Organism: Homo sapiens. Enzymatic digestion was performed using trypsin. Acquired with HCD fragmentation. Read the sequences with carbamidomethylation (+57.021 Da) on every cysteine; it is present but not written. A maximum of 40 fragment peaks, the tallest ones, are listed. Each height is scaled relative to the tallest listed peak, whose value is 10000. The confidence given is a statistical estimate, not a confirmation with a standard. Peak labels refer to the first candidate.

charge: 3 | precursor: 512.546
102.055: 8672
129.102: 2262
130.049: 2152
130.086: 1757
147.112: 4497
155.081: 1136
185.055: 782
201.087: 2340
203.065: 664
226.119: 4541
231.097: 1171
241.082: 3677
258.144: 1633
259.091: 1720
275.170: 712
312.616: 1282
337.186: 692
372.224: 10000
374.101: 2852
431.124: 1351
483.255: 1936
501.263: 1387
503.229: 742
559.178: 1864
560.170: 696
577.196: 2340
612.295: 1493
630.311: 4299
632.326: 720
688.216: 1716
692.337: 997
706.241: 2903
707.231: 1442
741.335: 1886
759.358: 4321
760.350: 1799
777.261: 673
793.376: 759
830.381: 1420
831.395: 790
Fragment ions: imm. E = 102.055 | y1-18 = 129.102 | y1-17 = 130.086 | y1 = 147.112 | EA internal = 201.087 | PQ internal = 226.119 | EE-28 internal = 231.097 | EE-18 internal = 241.082 | y2-17 = 258.144 | EE internal = 259.091 | y2 = 275.170 | y3 = 372.224 | b3-17 = 374.101 | b4-17 = 431.124 | y4-18 = 483.255 | y4 = 501.263 | b5-18 = 559.178 | b5-17 = 560.170 | b5 = 577.196 | y5-18 = 612.295 | y5 = 630.311 | b6-18 = 688.216 | b6 = 706.241 | y6-18 = 741.335 | y6 = 759.358 | b7 = 777.261 | y7 = 830.381
First choice: QDM[+15.9949]GEEAEEEPQK (confidence 99%)
Mods: oxidation on M3 | Calculated mass: 1534.6093 Da | Share of listed intensity explained: 84% | Species: Homo sapiens | Precursor neutral mass: 1534.616 Da | Order not fixed by the main ion series: Q1-E5